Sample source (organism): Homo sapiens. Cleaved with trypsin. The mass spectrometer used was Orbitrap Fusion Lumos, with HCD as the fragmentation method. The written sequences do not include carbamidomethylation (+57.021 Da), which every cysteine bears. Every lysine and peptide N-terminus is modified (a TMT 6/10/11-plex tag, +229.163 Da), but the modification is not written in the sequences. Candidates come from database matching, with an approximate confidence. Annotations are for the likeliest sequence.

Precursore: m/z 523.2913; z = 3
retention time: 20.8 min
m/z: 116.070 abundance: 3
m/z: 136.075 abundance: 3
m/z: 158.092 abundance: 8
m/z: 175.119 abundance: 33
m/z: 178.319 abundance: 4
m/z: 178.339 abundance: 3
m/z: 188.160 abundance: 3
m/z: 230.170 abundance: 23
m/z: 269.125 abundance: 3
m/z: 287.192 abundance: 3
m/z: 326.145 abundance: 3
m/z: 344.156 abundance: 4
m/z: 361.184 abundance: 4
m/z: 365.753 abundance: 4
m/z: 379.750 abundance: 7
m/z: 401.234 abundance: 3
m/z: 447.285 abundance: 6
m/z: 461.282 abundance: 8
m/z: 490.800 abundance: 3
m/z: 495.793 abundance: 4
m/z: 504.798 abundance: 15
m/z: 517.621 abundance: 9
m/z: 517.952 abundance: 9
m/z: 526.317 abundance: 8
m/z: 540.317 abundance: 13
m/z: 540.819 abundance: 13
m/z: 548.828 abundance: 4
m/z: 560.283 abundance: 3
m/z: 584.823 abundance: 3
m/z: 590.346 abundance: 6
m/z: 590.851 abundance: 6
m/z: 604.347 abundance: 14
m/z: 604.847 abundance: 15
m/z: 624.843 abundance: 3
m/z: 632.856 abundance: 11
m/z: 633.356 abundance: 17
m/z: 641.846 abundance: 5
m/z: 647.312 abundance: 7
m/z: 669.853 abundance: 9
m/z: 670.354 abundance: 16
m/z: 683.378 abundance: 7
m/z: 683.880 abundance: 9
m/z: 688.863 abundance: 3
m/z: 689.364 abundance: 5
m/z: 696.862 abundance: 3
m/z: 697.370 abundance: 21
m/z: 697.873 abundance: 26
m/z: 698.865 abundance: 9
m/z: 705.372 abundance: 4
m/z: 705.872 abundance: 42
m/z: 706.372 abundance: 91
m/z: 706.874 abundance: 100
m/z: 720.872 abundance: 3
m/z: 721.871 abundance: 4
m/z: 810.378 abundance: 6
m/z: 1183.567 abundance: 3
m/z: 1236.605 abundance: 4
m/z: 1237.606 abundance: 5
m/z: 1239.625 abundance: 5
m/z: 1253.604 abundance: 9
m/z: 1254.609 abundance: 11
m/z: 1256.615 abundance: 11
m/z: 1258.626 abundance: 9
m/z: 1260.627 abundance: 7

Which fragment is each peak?
175.119,y1
361.184,y3
560.283,y5
647.312,y6
810.378,y7
287.192,b1
401.234,b2
379.750,b3++
461.282,b4++
504.798,b5++
540.317,b6++
604.347,b7++
632.856,b8++
158.092,y1-NH3
344.156,y3-NH3
495.793,b5-H2O++
688.863,b9-NH3++
517.621,prec-NH3+++
136.075,imm(Y)
230.170,intact tag
517.952,prec-NH3+++ 13C
540.819,b6++ 13C
604.847,b7++ 13C
633.356,b8++ 13C
689.364,b9-NH3++ 13C

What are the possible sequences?
GNKYSAQGER, probability 99%

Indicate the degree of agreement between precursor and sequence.
Error 0.0 ppm vs. calculated m/z 523.2913.

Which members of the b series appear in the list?
b1, b2, b3, b4, b5, b6, b7 and b8.